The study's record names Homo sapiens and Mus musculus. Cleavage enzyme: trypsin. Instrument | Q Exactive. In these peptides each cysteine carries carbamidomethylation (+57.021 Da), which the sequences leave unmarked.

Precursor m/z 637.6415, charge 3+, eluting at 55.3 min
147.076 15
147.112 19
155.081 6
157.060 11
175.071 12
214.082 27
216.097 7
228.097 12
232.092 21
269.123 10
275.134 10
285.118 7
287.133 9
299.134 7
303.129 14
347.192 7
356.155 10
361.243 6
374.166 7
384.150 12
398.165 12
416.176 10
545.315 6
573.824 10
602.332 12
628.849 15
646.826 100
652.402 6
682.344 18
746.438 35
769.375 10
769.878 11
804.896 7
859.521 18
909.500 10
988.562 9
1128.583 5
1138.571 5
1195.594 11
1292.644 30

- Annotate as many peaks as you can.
  147.076 -> a2, 147.112 -> y1, 155.081 -> PG internal, 157.060 -> b2-H2O, 175.071 -> b2, 214.082 -> b3-H2O, 216.097 -> SGA internal, 232.092 -> b3, 269.123 -> PGGG internal, 275.134 -> a4, 285.118 -> b4-H2O, 303.129 -> b4, 356.155 -> b5-H2O, 361.243 -> y3, 374.166 -> b5, 384.150 -> PGGGD internal, 646.826 -> y13²⁺, 652.402 -> y5, 682.344 -> y14²⁺, 769.375 -> y16²⁺, 769.878 -> y16²⁺ iso1, 804.896 -> y17²⁺, 909.500 -> y8, 1138.571 -> y11, 1195.594 -> y12, 1292.644 -> y13

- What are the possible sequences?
  1. SSGAASSAPGGGDGAEYKTLK, 99%
Likely also present: AGGTEIGKTLAEK (2+), giving 287.133 -> b4, 347.192 -> y3, 416.176 -> b5, 746.438 -> y7, 859.521 -> y8, 988.562 -> y9, 1128.583 -> b12